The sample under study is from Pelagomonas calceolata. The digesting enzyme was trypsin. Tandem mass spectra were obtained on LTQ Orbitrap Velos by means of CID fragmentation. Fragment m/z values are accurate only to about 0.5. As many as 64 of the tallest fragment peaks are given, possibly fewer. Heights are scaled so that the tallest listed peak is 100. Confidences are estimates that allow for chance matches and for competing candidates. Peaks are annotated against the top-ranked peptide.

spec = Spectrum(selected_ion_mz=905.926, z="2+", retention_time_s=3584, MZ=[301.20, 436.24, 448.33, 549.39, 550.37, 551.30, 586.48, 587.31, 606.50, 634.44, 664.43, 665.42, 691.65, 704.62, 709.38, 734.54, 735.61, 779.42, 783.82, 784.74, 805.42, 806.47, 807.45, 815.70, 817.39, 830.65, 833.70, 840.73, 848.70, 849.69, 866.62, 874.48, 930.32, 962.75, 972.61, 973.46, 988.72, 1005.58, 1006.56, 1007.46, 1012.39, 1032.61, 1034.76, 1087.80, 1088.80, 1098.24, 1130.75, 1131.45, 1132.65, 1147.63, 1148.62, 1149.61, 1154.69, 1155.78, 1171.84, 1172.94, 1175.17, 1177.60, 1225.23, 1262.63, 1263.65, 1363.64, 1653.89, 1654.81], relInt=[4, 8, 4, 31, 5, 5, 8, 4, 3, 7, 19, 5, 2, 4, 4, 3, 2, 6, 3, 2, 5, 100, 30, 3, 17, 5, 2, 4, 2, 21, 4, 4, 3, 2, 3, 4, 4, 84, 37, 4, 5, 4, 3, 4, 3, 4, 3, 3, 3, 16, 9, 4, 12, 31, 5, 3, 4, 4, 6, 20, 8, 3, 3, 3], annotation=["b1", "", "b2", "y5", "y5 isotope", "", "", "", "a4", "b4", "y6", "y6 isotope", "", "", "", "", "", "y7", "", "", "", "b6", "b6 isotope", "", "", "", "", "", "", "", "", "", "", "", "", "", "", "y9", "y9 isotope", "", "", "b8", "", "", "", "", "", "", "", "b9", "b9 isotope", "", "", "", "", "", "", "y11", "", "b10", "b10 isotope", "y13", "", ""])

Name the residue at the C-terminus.
That is leucine or isoleucine (L/I).

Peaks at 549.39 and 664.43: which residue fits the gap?
Delta = 115.04; match: aspartate (D) (residue mass 115.03).

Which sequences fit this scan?
#1 (tmt)-AFGEGDPEDDGGFRL, probability 99%

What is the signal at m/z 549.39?
mz=549.39; ion=y5; description=the last 5 residues (GGFRL), charge 1+

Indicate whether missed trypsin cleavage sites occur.
The enzyme failed to cut after R14, giving a count of 1.

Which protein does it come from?
Uncharacterized protein (PECAL_4P16480, A0A8J2STY9), residues 218 to 232.